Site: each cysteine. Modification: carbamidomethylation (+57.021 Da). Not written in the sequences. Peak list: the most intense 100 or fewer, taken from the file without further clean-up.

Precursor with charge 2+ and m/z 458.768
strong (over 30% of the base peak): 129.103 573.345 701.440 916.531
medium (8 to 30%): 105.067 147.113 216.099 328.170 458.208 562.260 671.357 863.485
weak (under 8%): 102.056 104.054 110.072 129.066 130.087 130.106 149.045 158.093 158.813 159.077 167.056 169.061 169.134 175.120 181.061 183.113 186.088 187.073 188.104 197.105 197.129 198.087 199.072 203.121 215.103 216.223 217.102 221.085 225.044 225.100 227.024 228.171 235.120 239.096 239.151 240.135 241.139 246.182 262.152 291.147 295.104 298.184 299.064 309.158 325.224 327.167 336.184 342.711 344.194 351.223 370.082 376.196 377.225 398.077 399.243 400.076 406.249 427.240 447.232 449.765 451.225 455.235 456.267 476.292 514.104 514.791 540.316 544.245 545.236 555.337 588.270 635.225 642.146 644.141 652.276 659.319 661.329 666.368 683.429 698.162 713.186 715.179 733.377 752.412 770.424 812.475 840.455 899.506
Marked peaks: 147.113 is y1 +K, 246.182 is y2 +V, 377.225 is y3 +M, 476.292 is y4 +V, 573.345 is y5 +P, 701.440 is y6 +K, 351.223 is y6(2+), 216.099 is b2 +SQ, 344.194 is b3 +K, 540.316 is b5 +PV, 671.357 is b6 +M, 336.184 is b6(2+), 770.424 is b7 +V, 129.103 is y1-H2O, 130.087 is y1-NH3, 228.171 is y2-H2O, 342.711 is y6-NH3(2+), 812.475 is y7-NH3, 198.087 is b2-H2O, 199.072 is b2-NH3, 327.167 is b3-NH3, 752.412 is b7-H2O, 188.104 is a2, 449.765 is precursor-H2O(2+), 916.531 is precursor, 169.134 is int PV-CO, 197.129 is int PV, 325.224 is int KPV, 328.170 is int PVM, 427.240 is int PVMV, 456.267 is int KPVM, 104.054 is imm M, 130.106 is y1-H2O 13C, 217.102 is b2 13C
Candidates:
  SQKPVMVK | confident, 99%
Formula: C40H73N11O11S
Theoretical neutral mass: 915.5212 Da
Matched intensity: 71%
Bond coverage: 6 of 7
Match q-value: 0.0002
Species: Homo sapiens
Neutral mass: 915.521 Da

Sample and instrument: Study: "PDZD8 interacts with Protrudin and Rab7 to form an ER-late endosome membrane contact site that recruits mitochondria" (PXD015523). Sample species: Homo sapiens. Sample conditions: strain: HCT116; material: cells; treatment: DSP crosslinking; extract: immunoprecipitation, on-bead tryptic digest. The proteins were cleaved with trypsin. The spectra were recorded on Q Exactive Plus. These are deconvoluted peaks, so an ion of higher charge, the precursor included, can appear at its 1+ m/z.